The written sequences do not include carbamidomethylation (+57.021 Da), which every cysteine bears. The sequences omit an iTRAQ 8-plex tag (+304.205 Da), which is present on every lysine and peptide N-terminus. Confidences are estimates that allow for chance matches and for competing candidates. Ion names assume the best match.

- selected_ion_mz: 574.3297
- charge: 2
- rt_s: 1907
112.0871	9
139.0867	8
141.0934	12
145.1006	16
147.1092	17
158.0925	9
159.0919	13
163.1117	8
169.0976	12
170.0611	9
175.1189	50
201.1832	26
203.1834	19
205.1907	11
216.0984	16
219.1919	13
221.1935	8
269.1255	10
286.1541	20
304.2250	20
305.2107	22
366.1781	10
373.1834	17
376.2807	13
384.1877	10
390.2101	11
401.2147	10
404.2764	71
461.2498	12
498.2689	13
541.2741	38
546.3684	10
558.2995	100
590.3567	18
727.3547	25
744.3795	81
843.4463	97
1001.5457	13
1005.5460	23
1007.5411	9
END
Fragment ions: 112.0871 imm. R-17 | 158.0925 y1-17 | 159.0919 imm. W | 169.0976 internal-PA | 175.1189 y1 | 216.0984 internal-SQ | 286.1541 y2-17 | 305.2107 cleaved tag | 373.1834 y3-17 | 384.1877 internal-PASQ | 390.2101 y3 | 404.2764 b1 | 461.2498 y4 | 541.2741 y5-17 | 558.2995 y5 | 590.3567 b2 | 727.3547 y6-17 | 744.3795 y6
Putative peptide: VWPASQR
Confidence: firm
Modifications: only the fixed ones
Elemental formula: C45[13C]7H82N15[15N]O13
Theoretical neutral mass: 1146.6452 Da
Error: -0.3 ppm
Backbone bonds with an ion: 5 of 6
Residues whose order the peaks leave open: S5-Q6

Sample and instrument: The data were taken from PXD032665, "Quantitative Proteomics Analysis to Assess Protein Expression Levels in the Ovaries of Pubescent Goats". This one is from Capra hircus. The sample: strain: Anhui white goat; material: ovary; itraq mix: prepubertal and pubertal ovaries. Digested with trypsin. These spectra were measured on Q Exactive HF.